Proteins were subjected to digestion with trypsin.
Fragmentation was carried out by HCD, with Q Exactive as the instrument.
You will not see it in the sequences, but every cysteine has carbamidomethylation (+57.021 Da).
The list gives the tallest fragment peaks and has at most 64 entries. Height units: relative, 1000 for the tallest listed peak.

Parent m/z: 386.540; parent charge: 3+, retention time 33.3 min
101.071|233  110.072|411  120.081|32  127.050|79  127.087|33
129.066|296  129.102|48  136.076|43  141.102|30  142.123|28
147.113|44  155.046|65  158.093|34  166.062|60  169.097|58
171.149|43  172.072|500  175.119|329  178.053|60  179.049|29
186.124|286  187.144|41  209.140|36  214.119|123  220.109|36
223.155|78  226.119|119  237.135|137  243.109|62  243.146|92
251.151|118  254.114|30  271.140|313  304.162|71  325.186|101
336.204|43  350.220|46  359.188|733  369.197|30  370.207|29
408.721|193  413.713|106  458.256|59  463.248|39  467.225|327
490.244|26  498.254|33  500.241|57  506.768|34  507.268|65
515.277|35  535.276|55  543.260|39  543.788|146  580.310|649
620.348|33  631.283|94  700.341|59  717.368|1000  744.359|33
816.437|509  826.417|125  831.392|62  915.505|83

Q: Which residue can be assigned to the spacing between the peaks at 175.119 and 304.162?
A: The gap amounts to 129.043; the matching residue is glutamate (E) at residue mass 129.043.

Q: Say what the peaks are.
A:
ion	m/z
y1	175.119
y2	304.162
y3	467.225
y4	580.310
y5	717.368
y5^2+	359.188
y6	816.437
y6^2+	408.721
y7	915.505
y7^2+	458.256
y8^2+	515.277
y9^2+	543.788
b2	129.066
b3	243.109
y1-NH3	158.093
y5-NH3	700.341
y8-NH3^2+	506.768
y9-NH3^2+	535.276
a2	101.071
int(GN)	172.072
int(NV-CO)	186.124
int(VH-CO)	209.140
int(NV)	214.119
int(HL-CO)	223.155
int(VH)	237.135
int(HL)	251.151
int(GNV)	271.140
int(VVH)	336.204
int(VHL)	350.220
int(GNVV)	370.207
int(HLYE)	543.260
imm(H)	110.072
imm(Y)	136.076

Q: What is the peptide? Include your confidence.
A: AGNVVHLYER [very strong, 99%]
Looks chimeric with: LTNSLMMHGR/3 at m/z 387.19, with y3 369.197, y4 500.241, y5 631.283, y7 831.392